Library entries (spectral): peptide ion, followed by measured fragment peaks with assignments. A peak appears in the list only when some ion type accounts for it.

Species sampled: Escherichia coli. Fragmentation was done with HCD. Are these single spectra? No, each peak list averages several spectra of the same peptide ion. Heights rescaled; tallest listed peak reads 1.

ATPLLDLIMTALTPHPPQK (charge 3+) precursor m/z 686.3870
101.071; 0.087 [immonium Q]
104.053; 0.203 [immonium M]
110.072; 0.095 [immonium H]
129.102; 0.175 [y1-H2O]
145.097; 0.423 [a2]
147.113; 0.145 [y1]
173.092; 0.360 [b2]
324.228; 0.140 [int. PLL]
352.198; 0.112 [y6²⁺]
439.254; 0.375 [int. PLLD]
469.276; 1.000 [y4]
552.340; 0.312 [int. PLLDL]
606.336; 0.135 [y5]
629.025; 0.098 [y17³⁺]
665.425; 0.255 [int. PLLDLI]
703.388; 0.592 [y6]
804.436; 0.373 [y7]
837.965; 0.101 [y15²⁺]
917.520; 0.308 [y8]
950.537; 0.097 [b9-H2O]
988.557; 0.260 [y9]
1089.604; 0.326 [y10]
1220.645; 0.319 [y11]
Match confidence: very high

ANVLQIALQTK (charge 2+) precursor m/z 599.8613
84.045; 0.069 [immonium Q-NH3]
84.082; 0.083 [immonium K-NH3]
86.097; 0.868 [immonium L/I]
87.056; 0.030 [immonium N]
101.072; 0.080 [immonium Q]
129.103; 0.151 [y1-H2O]
130.087; 0.050 [y1-NH3]
147.113; 0.095 [y1]
158.093; 0.041 [a2]
169.061; 0.150 [b2-NH3]
185.166; 0.175 [int. VL-CO]
186.088; 1.000 [b2]
186.125; 0.061 [int. NV-CO]
213.161; 0.130 [int. VL]
214.119; 0.042 [int. NV]
230.115; 0.038 [int. QT]
248.161; 0.103 [y2]
257.162; 0.070 [a3]
268.130; 0.031 [b3-NH3]
285.157; 0.398 [b3]
327.204; 0.024 [int. NVL]
341.220; 0.151 [int. VLQ]
355.235; 0.030 [int. LQI]
358.211; 0.093 [y3-H2O]
359.192; 0.092 [y3-NH3]
376.222; 0.124 [y3]
398.240; 0.043 [b4]
489.306; 0.107 [y4]
560.342; 0.180 [y5]
673.428; 0.163 [y6]
783.471; 0.044 [y7-H2O]
784.464; 0.115 [y7-NH3]
801.486; 0.156 [y7]
914.566; 0.158 [y8]
Match confidence: very high